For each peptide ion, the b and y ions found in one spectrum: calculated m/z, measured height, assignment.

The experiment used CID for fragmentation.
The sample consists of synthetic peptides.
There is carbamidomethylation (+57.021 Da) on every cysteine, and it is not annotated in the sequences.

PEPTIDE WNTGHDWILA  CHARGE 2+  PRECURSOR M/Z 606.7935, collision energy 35
-----
203.1390; 11.1 "y2"
301.1295; 2.1 "b2"
316.2231; 1.4 "y3"
356.1459; 0.1 "b6^2"
402.1772; 0.3 "b3"
449.1855; 1.3 "b7^2"
459.1987; 1.4 "b4"
502.3024; 1.3 "y4"
505.7276; 16.4 "b8^2"
562.2696; 100.0 "b9^2"
596.2576; 3.0 "b5"
617.3293; 0.2 "y5"
711.2845; 3.0 "b6"
754.3882; 0.6 "y6"
811.4097; 0.7 "y7"
897.3638; 4.9 "b7"
912.4574; 5.1 "y8"
1010.4479; 54.5 "b8"
1026.5004; 0.7 "y9"
1123.5320; 1.1 "b9"
-----

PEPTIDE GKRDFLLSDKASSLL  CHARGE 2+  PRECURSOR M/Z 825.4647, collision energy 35
-----
245.1860; 0.3 "y2"
332.2180; 0.3 "y3"
342.2248; 1.7 "b3"
367.2082; 1.4 "y7^2"
419.2500; 0.7 "y4"
457.2518; 7.6 "b4"
459.2638; 1.4 "b8^2"
467.2662; 0.5 "y9^2"
490.2871; 1.3 "y5"
523.8082; 0.8 "y10^2"
580.8248; 4.6 "b10^2"
597.3425; 1.8 "y11^2"
604.3202; 4.6 "b5"
616.3433; 11.3 "b11^2"
618.3821; 19.1 "y6"
659.8593; 16.1 "b12^2"
703.3754; 20.7 "b13^2"
717.4042; 12.1 "b6"
732.9065; 2.5 "y13^2"
733.4091; 8.3 "y7"
759.9174; 100.0 "b14^2"
820.4411; 0.2 "y8"
830.4883; 16.0 "b7"
917.5203; 4.8 "b8"
933.5251; 3.3 "y9"
1032.5472; 36.0 "b9"
1046.6093; 1.8 "y10"
1160.6422; 9.9 "b10"
1193.6776; 5.2 "y11"
1231.6793; 3.8 "b11"
1308.7046; 1.1 "y12"
1318.7114; 0.7 "b12"
1405.7434; 0.3 "b13"
1464.8057; 0.2 "y13"
-----

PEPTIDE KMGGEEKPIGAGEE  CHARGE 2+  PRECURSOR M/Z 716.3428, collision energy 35
-----
260.1427; 6.6 "b2"
277.1030; 1.4 "y2"
317.1642; 2.7 "b3"
334.1245; 5.5 "y3"
374.1856; 4.5 "b4"
400.7111; 0.1 "y8^2"
405.1616; 3.9 "y4"
429.2129; 1.2 "b8^2"
462.1831; 21.3 "y5"
465.2324; 0.9 "y9^2"
503.2282; 23.1 "b5"
514.2657; 4.4 "b10^2"
549.7842; 32.1 "b11^2"
558.2644; 1.5 "y11^2"
575.2672; 5.9 "y6"
578.2950; 17.3 "b12^2"
632.2708; 39.3 "b6"
642.8163; 73.4 "b13^2"
652.2953; 30.7 "y13^2"
672.3199; 100.0 "y7"
760.3658; 93.0 "b7"
800.4149; 30.0 "y8"
857.4186; 3.9 "b8"
929.4575; 29.2 "y9"
970.5026; 87.0 "b9"
1027.5240; 20.0 "b10"
1058.5000; 5.5 "y10"
1098.5612; 18.1 "b11"
1115.5215; 8.5 "y11"
1155.5826; 8.2 "b12"
1172.5430; 70.2 "y12"
1284.6252; 1.3 "b13"
1303.5835; 63.9 "y13"
-----

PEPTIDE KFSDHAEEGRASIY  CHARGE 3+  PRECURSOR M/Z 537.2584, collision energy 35
-----
182.0812; 11.6 "y1"
182.1050; 11.6 "b3^2"
276.1707; 0.6 "b2"
295.1652; 1.7 "y2"
305.1714; 0.1 "y5^2"
308.1479; 7.1 "b5^2"
343.6665; 3.9 "b6^2"
363.2027; 0.4 "b3"
382.1973; 0.6 "y3"
398.2034; 0.6 "y7^2"
408.1878; 9.1 "b7^2"
453.2344; 0.6 "y4"
472.7090; 4.7 "b8^2"
478.2296; 3.9 "b4"
498.2433; 2.5 "y9^2"
501.2198; 2.8 "b9^2"
566.7727; 7.6 "y10^2"
579.2703; 1.7 "b10^2"
609.3355; 1.2 "y5"
614.7889; 1.7 "b11^2"
615.2885; 10.2 "b5"
624.2862; 2.0 "y11^2"
658.3049; 16.5 "b12^2"
666.3569; 10.8 "y6"
667.8022; 12.7 "y12^2"
686.3256; 1.4 "b6"
714.8469; 73.9 "b13^2"
741.3364; 100.0 "y13^2"
795.3995; 13.8 "y7"
815.3682; 1.4 "b7"
924.4421; 11.1 "y8"
944.4108; 0.3 "b8"
995.4792; 4.1 "y9"
1001.4323; 0.1 "b9"
1132.5382; 0.1 "y10"
1157.5334; 0.1 "b10"
1228.5706; 0.1 "b11"
1247.5651; 0.1 "y11"
-----